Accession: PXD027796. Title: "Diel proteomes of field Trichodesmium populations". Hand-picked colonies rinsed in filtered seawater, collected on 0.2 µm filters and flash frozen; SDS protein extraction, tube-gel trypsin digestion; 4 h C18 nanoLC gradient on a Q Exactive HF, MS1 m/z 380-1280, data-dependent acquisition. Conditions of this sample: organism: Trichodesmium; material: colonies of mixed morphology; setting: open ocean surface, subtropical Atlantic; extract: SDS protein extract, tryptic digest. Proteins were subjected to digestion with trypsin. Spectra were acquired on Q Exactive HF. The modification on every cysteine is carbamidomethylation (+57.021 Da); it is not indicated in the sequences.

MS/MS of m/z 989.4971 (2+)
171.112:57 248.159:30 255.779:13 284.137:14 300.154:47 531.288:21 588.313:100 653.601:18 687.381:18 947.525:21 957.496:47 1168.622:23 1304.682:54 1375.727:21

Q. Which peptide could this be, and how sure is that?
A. GLEVGM[Oxidation]AHGYFIVGPWTK
Probability correct: 99%

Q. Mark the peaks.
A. b2 at 171.112, y2 at 248.159, internal PW at 284.137, b3 at 300.154, y4 at 531.288, y5 at 588.313, y6 at 687.381, y8 at 947.525, precursor-CH4SO++ at 957.496, y11 at 1304.682, y12 at 1375.727

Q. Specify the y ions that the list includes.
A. y2, y4, y5, y6, y8, y11 and y12.

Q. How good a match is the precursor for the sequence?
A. The theoretical value, m/z 989.4982, yields a relative error of -1.1 ppm.

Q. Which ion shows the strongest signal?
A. The peak at m/z 588.313 is the ion y5, which here means the last 5 residues (GPWTK), charge 1+.